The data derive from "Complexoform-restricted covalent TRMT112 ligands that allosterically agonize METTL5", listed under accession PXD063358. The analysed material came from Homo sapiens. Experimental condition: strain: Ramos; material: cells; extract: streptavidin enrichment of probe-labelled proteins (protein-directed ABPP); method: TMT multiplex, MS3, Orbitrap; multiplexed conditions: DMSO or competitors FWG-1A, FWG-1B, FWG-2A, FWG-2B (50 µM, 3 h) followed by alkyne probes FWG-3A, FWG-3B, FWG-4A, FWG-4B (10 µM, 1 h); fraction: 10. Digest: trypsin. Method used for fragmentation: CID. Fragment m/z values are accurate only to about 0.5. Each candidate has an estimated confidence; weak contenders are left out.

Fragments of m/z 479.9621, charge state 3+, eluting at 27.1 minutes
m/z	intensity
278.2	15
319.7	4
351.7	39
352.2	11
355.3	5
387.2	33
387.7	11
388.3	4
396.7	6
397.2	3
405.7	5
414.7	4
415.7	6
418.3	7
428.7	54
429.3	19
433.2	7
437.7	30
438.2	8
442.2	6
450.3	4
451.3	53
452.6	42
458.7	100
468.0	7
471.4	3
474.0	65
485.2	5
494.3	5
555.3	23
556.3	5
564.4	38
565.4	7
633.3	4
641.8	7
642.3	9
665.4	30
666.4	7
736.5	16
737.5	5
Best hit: (tmtpro)-LHM(ox)ATLK(tmtpro) [99%]
Chemical formula: C52[13C]14H114N12[15N]4O16S
Monoisotopic mass: 1436.8671 Da
Share of listed intensity explained: 62%
Bonds covered: 6 of 6
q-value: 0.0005
Species: Homo sapiens
Observed mass: 1436.864 Da
Peaks accounted for: {"b2++": 278.2, "b3++": 351.7, "b4++": 387.2, "b1": 418.3, "b5-H2O++": 428.7, "b5++": 437.7, "y5++": 442.2, "y1": 451.3, "precursor-H2O+++": 474.0, "b6++": 494.3, "b2": 555.3, "b2 iso1": 556.3, "y2": 564.4, "y2 iso1": 565.4, "y3": 665.4, "y3 iso1": 666.4, "y4": 736.5, "y4 iso1": 737.5}